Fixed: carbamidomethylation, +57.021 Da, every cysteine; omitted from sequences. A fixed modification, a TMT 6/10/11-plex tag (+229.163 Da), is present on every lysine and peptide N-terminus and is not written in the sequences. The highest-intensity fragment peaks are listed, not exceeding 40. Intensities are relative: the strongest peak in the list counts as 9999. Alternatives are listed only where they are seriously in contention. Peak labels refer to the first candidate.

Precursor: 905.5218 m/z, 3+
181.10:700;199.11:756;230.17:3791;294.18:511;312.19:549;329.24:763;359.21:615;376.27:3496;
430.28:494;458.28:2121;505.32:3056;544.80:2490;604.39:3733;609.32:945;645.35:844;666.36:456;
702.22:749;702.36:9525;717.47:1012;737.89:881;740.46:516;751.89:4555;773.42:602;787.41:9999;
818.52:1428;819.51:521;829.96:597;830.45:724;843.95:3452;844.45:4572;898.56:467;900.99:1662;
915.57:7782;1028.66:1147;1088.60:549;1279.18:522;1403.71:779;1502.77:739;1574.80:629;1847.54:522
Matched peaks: 181.10 (int. PT-H2O), 199.11 (int. PT), 230.17 (tag ion), 294.18 (y3-NH3++), 312.19 (int. LPT), 359.21 (b1+), 376.27 (y1+), 505.32 (y2+), 544.80 (b5++), 604.39 (y3+), 609.32 (b6++), 702.36 (b8++), 717.47 (y4+), 751.89 (b9++), 787.41 (b10++), 818.52 (y5+), 843.95 (b11++), 844.45 (b11++ iso1), 915.57 (y6+), 1028.66 (y7+), 1088.60 (b5+), 1403.71 (b8+), 1502.77 (b9+)
Proposed peptide: EQEKDEADVALLPTIVEK
Probability correct: 99%
Calculated mass: 2713.5358 Da
Intensity explained: 84%
Bond coverage: 13 of 17
Protein: PAX3- and PAX7-binding protein 1 (Paxbp1, P58501)
Neutral mass: 2713.544 Da
Residues the ladder does not order: Q2-D5, A7-D8

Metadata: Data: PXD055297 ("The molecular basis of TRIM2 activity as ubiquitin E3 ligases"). The study's record names Homo sapiens and Mus musculus. Proteolysis was carried out with trypsin. Fragmentation method: HCD.